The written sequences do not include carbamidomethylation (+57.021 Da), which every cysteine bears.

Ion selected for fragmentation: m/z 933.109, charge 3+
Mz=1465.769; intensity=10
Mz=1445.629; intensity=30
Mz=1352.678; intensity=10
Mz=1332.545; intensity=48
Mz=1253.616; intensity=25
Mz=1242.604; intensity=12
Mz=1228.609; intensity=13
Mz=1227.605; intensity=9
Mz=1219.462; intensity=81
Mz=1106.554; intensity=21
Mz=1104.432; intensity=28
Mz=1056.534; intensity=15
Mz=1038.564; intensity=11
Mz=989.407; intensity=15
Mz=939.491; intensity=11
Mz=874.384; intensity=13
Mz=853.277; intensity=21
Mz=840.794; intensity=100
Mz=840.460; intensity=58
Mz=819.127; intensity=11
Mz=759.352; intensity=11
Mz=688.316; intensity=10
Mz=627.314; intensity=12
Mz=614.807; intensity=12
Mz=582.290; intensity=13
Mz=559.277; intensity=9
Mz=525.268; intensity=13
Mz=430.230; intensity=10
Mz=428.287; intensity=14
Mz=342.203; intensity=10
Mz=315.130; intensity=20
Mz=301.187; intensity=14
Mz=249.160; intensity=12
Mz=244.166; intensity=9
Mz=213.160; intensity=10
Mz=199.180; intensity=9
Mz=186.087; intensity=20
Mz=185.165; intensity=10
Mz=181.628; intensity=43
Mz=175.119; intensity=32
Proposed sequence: GQEPLGPDALQFVLLDDDDAEEEGPK
Posterior probability: 99%
Elemental formula: C121H185N29O47
Monoisotopic mass: 2796.2978 Da
Share of listed intensity explained: 53%
Bonds covered: 18 of 25
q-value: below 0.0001
Order not fixed by the main ion series: G1-Q2, P4-L5, P7-Q11, P25-K26
Assignments:
244.166	y2
301.187	y3
430.230	y4
559.277	y5
688.316	y6
759.352	y7
874.384	y8
989.407	y9
1104.432	y10
1219.462	y11
1332.545	y12
1445.629	y13
186.087	b2
315.130	b3
525.268	b5
582.290	b6
1106.554	b11
1253.616	b12
1352.678	b13
1465.769	b14
185.165	int. VL-CO
213.160	int. VL
342.203	int. LLD

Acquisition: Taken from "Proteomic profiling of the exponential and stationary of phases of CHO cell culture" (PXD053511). The sample derives from Cricetulus griseus. The sample: strain: CHO-K1GS (non-antibody producing); material: cell pellet; medium: CD FortiCHO with 4 mM L-glutamine; treatment: cycloheximide before harvest; dose: 100 µg/ml for 5 min; time: 96 h (exponential phase). The protease here was trypsin. Instrument: Orbitrap Eclipse; fragmentation: HCD.